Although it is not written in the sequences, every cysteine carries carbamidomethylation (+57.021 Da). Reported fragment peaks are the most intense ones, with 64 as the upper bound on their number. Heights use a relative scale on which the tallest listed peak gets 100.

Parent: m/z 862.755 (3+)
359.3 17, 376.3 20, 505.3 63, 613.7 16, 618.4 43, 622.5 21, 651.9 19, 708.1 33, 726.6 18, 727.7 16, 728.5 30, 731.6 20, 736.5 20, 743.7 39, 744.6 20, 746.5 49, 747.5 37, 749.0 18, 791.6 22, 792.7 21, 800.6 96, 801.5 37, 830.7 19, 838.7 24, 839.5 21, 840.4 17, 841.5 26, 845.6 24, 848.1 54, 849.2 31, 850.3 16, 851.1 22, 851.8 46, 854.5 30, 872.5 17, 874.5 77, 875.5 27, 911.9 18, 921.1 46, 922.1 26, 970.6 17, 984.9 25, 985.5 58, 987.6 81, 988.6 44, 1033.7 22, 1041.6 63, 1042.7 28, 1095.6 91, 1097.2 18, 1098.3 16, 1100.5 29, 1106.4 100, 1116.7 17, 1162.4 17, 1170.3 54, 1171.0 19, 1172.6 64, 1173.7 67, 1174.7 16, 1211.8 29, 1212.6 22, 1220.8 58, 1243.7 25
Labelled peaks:
376.3 y3+ +QTK
505.3 y4+ +E
618.4 y5+ +L
746.5 y6+ +Q
874.5 y7+ +Q
987.6 y8+ +I
1172.6 y10+ +GQ
1243.7 y11+ +A
622.5 y11++
743.7 y13++ +DQ
872.5 b7+
985.5 b8+ +L
1100.5 b9+ +D
708.1 b12++ +DQA
736.5 b13++ +G
800.6 b14++ +Q
921.1 b16++ +IQ
984.9 b17++ +Q
1041.6 b18++ +L
1106.4 b19++ +E
1170.3 b20++ +Q
1220.8 b21++ +T
854.5 b7-H2O+
791.6 b14-H2O++
848.1 b15-H2O++
1097.2 b19-H2O++
1211.8 b21-H2O++
875.5 y7+ iso1
988.6 y8+ iso1
Suggested sequence: IKDQEEELDDQAGQIQQLEQTK - 99%
Formula: C107H176N30O44; Matched intensity: 59%; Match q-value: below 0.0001; Observed mass: 2585.243 Da

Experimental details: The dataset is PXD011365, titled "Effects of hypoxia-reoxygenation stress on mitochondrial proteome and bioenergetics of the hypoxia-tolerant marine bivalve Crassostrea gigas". organism=Magallana gigas. The peptides result from digestion with trypsin. Fragment m/z values are accurate only to about 0.5.